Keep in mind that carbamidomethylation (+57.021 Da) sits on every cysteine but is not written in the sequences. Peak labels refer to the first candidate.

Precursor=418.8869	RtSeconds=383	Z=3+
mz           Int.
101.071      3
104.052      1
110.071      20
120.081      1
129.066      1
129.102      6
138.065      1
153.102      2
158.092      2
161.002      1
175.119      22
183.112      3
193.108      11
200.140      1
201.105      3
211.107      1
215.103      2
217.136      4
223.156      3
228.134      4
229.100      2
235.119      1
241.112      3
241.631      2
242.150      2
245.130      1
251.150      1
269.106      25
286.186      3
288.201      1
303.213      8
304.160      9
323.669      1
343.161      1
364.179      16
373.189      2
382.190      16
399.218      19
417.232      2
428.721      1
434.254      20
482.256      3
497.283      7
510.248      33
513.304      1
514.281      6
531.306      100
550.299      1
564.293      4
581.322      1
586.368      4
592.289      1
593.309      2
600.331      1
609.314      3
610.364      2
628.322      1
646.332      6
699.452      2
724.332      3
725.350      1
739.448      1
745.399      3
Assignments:
175.119 → y1 +R
303.213 → y2 +K
434.254 → y3 +M
531.306 → y4 +P
646.332 → y5 +D
323.669 → y5²⁺
745.399 → y6 +V
269.106 → b2 +HM
382.190 → b3 +L
510.248 → b4 +Q
609.314 → b5 +V
158.092 → y1-NH3
286.186 → y2-NH3
514.281 → y4-NH3
628.322 → y5-H2O
428.721 → y7-NH3²⁺
364.179 → b3-H2O
592.289 → b5-NH3
241.112 → a2
482.256 → a4
581.322 → a5
200.140 → int(QV-CO)
201.105 → int(PM-CO)
215.103 → int(VD)
217.136 → int(ML-CO)
228.134 → int(QV)
229.100 → int(PM)
242.150 → int(LQ)
245.130 → int(ML)
343.161 → int(QVD)
373.189 → int(MLQ)
101.071 → imm Q
104.052 → imm M
110.071 → imm H
Leading candidate: HMLQVDPMKR, probability 99%
Mods: none
Elemental formula: C53H91N17O14S2
Monoisotopic mass: 1253.6373 Da
Error: +1.3 ppm
Intensity explained: 77%
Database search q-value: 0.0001
Precursor neutral mass: 1253.639 Da

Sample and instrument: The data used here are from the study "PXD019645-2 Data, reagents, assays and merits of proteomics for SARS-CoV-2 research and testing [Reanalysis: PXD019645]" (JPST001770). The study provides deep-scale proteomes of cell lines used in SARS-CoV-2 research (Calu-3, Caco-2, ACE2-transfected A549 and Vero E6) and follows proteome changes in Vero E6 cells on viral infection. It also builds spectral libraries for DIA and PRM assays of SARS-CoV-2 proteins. Proteins were digested with trypsin. Instrument: Orbitrap Fusion Lumos.